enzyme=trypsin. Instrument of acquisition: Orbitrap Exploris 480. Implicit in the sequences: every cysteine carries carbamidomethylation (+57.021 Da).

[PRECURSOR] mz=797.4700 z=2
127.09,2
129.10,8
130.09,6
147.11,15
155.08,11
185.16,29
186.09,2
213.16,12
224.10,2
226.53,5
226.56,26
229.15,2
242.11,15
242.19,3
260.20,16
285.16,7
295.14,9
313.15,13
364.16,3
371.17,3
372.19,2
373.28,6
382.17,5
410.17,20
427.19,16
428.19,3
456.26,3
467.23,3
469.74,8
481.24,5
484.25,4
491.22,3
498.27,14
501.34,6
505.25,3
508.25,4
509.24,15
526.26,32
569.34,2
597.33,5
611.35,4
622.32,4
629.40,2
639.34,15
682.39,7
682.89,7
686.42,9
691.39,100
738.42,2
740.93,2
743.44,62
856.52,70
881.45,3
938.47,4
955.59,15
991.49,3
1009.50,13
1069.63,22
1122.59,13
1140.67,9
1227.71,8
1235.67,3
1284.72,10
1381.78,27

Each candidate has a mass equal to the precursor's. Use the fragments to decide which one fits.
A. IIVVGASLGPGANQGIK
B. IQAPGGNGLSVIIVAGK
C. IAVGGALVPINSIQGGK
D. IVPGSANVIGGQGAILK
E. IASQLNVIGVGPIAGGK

It is D, IVPGSANVIGGQGAILK.

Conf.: 0.99
Fragment annotation:
int(PG-CO)	127.09
y1-H2O	129.10
y1-NH3	130.09
y1	147.11
int(PG)	155.08
a2	185.16
int(AN)	186.09
b2	213.16
int(PGS-H2O)	224.10
int(PGS)	242.11
y2-H2O	242.19
y2	260.20
int(ANV)	285.16
int(PGSA)	313.15
int(SANV)	372.19
y3	373.28
int(PGSAN)	427.19
y5	501.34
int(PGSANV)	526.26
a7	611.35
b7-NH3	622.32
y6	629.40
b7	639.34
y15-H2O++	682.39
y15-H2O++ isotope	682.89
y7	686.42
y15++	691.39
y16++	740.93
y8	743.44
y9	856.52
y10	955.59
y11	1069.63
y12	1140.67
y13	1227.71
y14	1284.72
y15	1381.78